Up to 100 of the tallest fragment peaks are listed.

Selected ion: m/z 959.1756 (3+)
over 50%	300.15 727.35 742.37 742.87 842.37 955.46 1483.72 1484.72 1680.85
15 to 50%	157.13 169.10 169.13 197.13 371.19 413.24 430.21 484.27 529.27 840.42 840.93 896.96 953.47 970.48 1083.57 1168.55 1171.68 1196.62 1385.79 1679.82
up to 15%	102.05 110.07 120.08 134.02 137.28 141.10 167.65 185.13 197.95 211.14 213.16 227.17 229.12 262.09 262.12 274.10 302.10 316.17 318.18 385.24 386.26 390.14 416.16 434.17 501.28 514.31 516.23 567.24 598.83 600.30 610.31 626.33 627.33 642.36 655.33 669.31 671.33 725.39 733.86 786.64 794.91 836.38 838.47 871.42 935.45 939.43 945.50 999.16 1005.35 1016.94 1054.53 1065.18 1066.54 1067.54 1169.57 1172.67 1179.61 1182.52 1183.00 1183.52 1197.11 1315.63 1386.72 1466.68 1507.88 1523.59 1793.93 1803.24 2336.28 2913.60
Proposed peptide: IADLAGNSEVILPVPAFNVIN(deam)GGSHAGNK [99%]
Chemical formula: C127H203N35O41
Precursor mass error: +6.0 ppm
Share of listed intensity explained: 67%
Cleavages seen: 17 of 28
Species: Homo sapiens
Marked peaks: 1484.72: y15 iso1, 300.15: b3, 842.37: y9, 742.37: b8, 955.46: y10, 1483.72: y15, 727.35: y8, 529.27: internal PAFNV, 169.10: internal PA, 970.48: b10, 1083.57: b11, 1196.62: y24^2, 1679.82: y17, 371.19: internal ADLA, 430.21: internal PAFN, 169.13: internal PV-CO, 896.96: y18^2, 840.42: y17^2, 197.13: internal PV, 484.27: b5, 413.24: b4, 1168.55: y12, 157.13: a2, 385.24: a4, 185.13: b2, 1054.53: y11, 733.86: y15-NH3^2, 1067.54: b11-NH3 iso1, 120.08: imm(F), 316.17: internal PAF, 141.10: internal PA-CO, 871.42: b9, 1066.54: b11-NH3, 229.12: internal DL, 318.18: y3, 1179.61: b12-NH3, 262.12: internal FN, 1466.68: y15-NH3, 642.36: internal PAFNVI, 1315.63: y13, 227.17: internal IL, 213.16: internal VI, 626.33: internal PVPAFN, 211.14: internal LP, 102.05: imm(E), 110.07: imm(H)

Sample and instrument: The sample material stems from Homo sapiens. Conditions of this sample: fraction: 06. These are HCD spectra.